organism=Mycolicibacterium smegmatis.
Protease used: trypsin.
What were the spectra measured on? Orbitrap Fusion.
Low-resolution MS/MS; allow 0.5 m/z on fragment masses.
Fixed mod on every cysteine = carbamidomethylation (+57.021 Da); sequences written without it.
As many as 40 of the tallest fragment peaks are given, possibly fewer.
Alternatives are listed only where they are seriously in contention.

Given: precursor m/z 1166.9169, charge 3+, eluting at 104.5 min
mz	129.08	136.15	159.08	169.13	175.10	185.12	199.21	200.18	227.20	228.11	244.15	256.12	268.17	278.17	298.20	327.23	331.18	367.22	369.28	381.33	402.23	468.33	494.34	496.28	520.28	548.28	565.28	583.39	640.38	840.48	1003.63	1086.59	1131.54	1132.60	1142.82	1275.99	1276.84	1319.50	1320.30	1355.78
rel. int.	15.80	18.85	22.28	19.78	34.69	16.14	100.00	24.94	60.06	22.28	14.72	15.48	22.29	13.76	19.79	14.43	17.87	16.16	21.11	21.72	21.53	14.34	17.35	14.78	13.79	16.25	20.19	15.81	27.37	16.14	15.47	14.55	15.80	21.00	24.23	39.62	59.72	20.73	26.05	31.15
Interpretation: LIASENYASPAVLLTMGTWFSDKYAEGTIGHR
Conf.: fairly high, 90%
Competing matches: -
PTMs: none
Monoisotopic mass: 3497.7289 Da
Precursor mass error: -0.0 ppm
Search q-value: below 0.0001
From protein: Serine hydroxymethyltransferase (glyA, A0R2V7)
Taxon: Mycolicibacterium smegmatis
Labelled peaks:
ion	m/z
a2	199.21
b2	227.20
y23^2	1275.99
y1	175.10
y6	640.38
W immonium	159.08
y3	369.28
y24^2	1319.50
y5-H2O	565.28
b3	298.20
Y immonium	136.15
b4-H2O	367.22
y3^2	185.12
y8	840.48
y5	583.39
y10	1131.54
y9	1003.63
b5-H2O	496.28